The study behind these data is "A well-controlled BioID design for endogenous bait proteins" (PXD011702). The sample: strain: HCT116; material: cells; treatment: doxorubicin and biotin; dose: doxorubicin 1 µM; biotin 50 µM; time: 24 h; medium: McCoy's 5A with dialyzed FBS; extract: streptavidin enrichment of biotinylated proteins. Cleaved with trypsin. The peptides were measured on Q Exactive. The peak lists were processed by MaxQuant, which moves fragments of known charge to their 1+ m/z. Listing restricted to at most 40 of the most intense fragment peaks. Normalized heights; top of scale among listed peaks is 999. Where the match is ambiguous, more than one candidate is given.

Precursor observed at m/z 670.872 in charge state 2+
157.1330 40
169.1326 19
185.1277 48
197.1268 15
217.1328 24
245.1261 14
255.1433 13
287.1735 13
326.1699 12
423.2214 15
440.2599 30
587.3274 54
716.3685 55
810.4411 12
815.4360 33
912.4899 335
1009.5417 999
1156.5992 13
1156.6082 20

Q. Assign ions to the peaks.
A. y4 440.2599, y5 +F 587.3274, y6 +E 716.3685, y7 +V 815.4360, y8 +P 912.4899, y9 +P 1009.5417, y10 +F 1156.6082, b2 +AL 185.1277, y2-NH3 255.1433, a2 157.1330, internal PV-CO 169.1326, internal PV 197.1268, internal FP-CO 217.1328, internal FP 245.1261, internal PVE 326.1699, internal PPVE 423.2214

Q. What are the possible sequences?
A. ALFPPVEFPAPR
Confidence in the match: 99%

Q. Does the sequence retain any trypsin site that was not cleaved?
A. No site was missed.

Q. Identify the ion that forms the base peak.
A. The peak at m/z 1009.5417 is the ion y9, which here means the last 9 residues (PPVEFPAPR), charge 1+.

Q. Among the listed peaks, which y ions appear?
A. y4, y5, y6, y7, y8, y9 and y10.